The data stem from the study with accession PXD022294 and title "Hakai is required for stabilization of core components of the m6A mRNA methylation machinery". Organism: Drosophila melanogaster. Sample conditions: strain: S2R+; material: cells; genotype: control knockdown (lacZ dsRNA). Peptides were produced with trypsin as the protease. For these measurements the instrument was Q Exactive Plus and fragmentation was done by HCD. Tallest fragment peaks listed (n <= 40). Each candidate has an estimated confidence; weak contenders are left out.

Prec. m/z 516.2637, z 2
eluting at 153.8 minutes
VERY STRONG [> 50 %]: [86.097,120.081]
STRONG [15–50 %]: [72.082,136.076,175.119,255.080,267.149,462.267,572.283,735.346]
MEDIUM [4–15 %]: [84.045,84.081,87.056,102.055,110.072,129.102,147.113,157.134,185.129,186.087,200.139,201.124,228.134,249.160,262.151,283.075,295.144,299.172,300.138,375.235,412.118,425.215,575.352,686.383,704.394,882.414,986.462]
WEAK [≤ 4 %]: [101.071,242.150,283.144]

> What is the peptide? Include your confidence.
C(nem)VELSLSR, probability 99%

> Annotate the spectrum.
  72.082 V immonium
  84.045 E-H2O immonium
  86.097 L/I immonium
  102.055 E immonium
  175.119 y1
  262.151 y2
  300.138 a2
  375.235 y3
  462.267 y4
  575.352 y5
  686.383 y6-H2O
  704.394 y6
Another precursor seems to contribute: FFYFSYR [z=2] - b2 295.144, y3 425.215, y4 572.283, y5 735.346, y6 882.414